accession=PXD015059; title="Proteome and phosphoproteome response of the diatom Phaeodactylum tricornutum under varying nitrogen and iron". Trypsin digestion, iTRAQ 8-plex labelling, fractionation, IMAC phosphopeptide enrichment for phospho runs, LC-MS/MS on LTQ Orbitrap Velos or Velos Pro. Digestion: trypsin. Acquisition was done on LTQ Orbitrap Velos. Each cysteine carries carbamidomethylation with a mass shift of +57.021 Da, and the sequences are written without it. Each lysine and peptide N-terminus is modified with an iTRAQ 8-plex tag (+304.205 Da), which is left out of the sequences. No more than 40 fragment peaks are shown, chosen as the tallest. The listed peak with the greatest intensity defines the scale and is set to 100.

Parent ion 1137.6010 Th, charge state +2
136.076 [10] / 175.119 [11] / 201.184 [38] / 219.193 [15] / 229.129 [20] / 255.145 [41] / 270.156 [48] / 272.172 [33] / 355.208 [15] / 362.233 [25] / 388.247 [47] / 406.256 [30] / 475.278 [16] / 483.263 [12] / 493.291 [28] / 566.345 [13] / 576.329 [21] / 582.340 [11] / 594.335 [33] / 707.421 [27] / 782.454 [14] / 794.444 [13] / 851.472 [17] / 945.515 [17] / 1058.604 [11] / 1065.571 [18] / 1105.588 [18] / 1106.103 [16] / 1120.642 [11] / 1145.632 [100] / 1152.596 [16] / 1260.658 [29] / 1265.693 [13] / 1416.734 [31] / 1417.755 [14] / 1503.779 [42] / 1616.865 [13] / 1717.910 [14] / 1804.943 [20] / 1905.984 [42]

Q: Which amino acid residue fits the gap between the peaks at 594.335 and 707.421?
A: Gap of 113.086 observed, consistent with residue mass 113.084 for leucine or isoleucine (L/I).

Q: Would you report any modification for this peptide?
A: Yes. To report: oxidation on M16.

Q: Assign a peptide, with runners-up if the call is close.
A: TSTLSGVDSLYSIVQM[+15.9949]PR (99%)

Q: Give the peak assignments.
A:
* 1145.632 = y10-CH4SO
* 1503.779 = y14-CH4SO
* 255.145 = y2-NH3
* 594.335 = b3
* 272.172 = y2
* 1416.734 = y13-CH4SO
* 406.256 = b1
* 1260.658 = y11-CH4SO
* 493.291 = b2
* 707.421 = b4
* 576.329 = b3-H2O
* 1804.943 = y17-CH4SO
* 1065.571 = b8
* 1105.588 = y9-NH3
* 945.515 = y8-CH4SO
* 851.472 = b6
* 475.278 = b2-H2O
* 1152.596 = b9
* 355.208 = y3-CH4SO
* 1717.910 = y16-CH4SO
* 782.454 = y7-CH4SO
* 794.444 = b5
* 1616.865 = y15-CH4SO
* 1265.693 = b10
* 566.345 = a3
* 483.263 = y4-CH4SO
* 175.119 = y1
* 136.076 = immonium Y

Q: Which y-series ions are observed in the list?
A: y1 and y2.

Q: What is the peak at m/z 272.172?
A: m/z 272.172 corresponds to y2, i.e. the last 2 residues (PR), charge 1+.

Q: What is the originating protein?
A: phosphoribosylaminoimidazole carboxylase (PHATRDRAFT_56626, B7FS21), residues 518 to 535.

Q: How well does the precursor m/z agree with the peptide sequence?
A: Compared with the calculated m/z (1137.6013), the error amounts to -0.2 ppm.